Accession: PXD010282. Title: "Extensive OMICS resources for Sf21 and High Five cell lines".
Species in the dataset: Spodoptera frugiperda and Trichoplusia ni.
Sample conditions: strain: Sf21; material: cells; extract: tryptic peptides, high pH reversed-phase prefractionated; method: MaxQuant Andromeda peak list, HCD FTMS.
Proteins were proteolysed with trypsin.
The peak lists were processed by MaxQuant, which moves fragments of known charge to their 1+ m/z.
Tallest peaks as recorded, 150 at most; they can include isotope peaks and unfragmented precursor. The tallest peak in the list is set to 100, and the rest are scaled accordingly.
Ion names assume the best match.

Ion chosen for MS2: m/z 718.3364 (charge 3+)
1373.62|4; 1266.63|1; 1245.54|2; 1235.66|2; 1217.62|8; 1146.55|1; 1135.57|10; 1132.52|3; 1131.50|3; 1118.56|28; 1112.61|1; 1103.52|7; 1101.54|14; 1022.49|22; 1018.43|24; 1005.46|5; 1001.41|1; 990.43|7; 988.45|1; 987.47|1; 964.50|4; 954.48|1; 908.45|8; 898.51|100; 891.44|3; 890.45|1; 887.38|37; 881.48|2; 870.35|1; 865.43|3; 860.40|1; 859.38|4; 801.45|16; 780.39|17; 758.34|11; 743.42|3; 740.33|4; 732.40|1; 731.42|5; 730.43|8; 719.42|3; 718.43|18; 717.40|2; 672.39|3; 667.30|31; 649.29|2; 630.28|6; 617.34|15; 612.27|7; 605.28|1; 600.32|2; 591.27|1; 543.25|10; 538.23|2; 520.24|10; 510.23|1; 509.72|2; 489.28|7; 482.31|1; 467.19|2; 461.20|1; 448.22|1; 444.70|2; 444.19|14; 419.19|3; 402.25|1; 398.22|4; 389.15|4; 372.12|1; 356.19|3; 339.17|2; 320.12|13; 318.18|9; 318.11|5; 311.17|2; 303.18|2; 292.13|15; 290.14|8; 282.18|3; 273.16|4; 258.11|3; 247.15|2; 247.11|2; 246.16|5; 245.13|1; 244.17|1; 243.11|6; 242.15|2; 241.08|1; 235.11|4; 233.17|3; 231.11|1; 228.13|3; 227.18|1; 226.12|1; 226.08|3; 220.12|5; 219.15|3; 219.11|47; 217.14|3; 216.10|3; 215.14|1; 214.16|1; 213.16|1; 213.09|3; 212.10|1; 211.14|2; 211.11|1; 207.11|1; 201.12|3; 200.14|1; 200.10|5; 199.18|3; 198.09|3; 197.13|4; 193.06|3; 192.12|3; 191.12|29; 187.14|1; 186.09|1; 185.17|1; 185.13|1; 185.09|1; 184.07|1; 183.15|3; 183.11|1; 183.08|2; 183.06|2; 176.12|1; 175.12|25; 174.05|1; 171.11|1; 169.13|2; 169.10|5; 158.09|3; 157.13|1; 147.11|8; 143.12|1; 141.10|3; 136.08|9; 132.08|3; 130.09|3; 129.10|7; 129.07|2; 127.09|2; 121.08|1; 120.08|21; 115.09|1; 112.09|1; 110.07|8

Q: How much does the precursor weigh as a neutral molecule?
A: Using (m/z − 1.00728) × 3, the mass is 2151.987 Da.

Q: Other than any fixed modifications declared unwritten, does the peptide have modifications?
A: No, nothing to report.

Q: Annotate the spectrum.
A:
m/z 175.12: y1
m/z 290.14: y2
m/z 419.19: y3
m/z 520.24: y4
m/z 667.30: y5
m/z 780.39: y6
m/z 908.45: y7
m/z 1022.49: y8
m/z 1135.57: y9
m/z 1266.63: y10
m/z 444.19: b4
m/z 543.25: b5
m/z 630.28: b6
m/z 758.34: b7
m/z 887.38: b8
m/z 1018.43: b9
m/z 509.72: b9^2
m/z 1131.50: b10
m/z 1245.54: b11
m/z 1373.62: b12
m/z 158.09: y1-NH3
m/z 649.29: y5-H2O
m/z 890.45: y7-H2O
m/z 1005.46: y8-NH3
m/z 1118.56: y9-NH3
m/z 990.43: y17-NH3^2
m/z 612.27: b6-H2O
m/z 740.33: b7-H2O
m/z 1001.41: b9-NH3
m/z 1103.52: a10
m/z 198.09: int SQ-H2O
m/z 200.14: int IN-CO
m/z 214.16: int QI-CO
m/z 216.10: int SQ
m/z 217.14: int MI-CO
m/z 228.13: int IN
m/z 242.15: int QI
m/z 243.11: int NQ
m/z 245.13: int MI
m/z 258.11: int QE
m/z 356.19: int INQ
m/z 389.15: int QEM
m/z 112.09: Imm-R-NH3
m/z 120.08: Imm-F
m/z 121.08: Imm-F M+1
m/z 176.12: y1 M+1

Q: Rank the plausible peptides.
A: RDGDVSQEMINQIFTEDR (near certain)

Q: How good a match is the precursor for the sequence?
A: Theoretical m/z 718.3358; mass error +0.9 ppm.

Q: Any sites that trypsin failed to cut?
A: Missed after R1; count 1.